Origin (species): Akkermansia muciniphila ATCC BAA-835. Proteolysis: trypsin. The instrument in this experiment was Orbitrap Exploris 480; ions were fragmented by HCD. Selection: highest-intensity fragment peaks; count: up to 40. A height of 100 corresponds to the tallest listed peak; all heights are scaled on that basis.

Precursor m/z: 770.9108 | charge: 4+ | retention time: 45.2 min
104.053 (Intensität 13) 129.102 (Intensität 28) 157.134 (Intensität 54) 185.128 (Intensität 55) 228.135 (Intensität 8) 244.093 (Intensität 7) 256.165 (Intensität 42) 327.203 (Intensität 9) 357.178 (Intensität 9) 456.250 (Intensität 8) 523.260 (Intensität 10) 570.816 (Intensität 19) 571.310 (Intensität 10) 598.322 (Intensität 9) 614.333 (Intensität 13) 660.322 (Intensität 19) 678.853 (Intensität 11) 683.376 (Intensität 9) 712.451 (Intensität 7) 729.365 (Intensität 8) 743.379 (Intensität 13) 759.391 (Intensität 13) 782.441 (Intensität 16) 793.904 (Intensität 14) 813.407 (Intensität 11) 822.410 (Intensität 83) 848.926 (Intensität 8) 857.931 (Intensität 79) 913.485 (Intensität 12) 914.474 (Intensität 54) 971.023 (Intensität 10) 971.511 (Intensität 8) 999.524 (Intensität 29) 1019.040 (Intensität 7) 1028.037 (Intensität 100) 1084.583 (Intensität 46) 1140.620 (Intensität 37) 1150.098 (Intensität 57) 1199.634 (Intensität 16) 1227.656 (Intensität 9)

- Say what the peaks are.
  523.260 y4, 660.322 y5 +H, 759.391 y6 +V, 570.816 y10++, 1227.656 y11 +S, 614.333 y11++, 678.853 y12++ +E, 743.379 y13++ +E, 793.904 y14++ +T, 822.410 y15++ +G, 857.931 y16++ +A, 914.474 y17++ +L, 971.023 y18++ +L, 999.524 y19++ +G, 1028.037 y20++ +G, 1084.583 y21++ +L, 1150.098 y22++ +M, 1199.634 y23++ +V, 185.128 b2 +AL, 256.165 b3 +A, 327.203 b4 +A, 683.376 b8, 782.441 b9 +V, 913.485 b10 +M, 1140.620 b13 +LGG, 813.407 y15-H2O++, 848.926 y16-H2O++, 1019.040 y20-H2O++, 157.134 a2, 228.135 LGG internal, 244.093 GAD internal, 357.178 GADL internal, 104.053 immonium M

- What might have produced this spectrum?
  {"ALAAGADLVMLGGLLAGTEESPGKVVHYQGR": "99%"}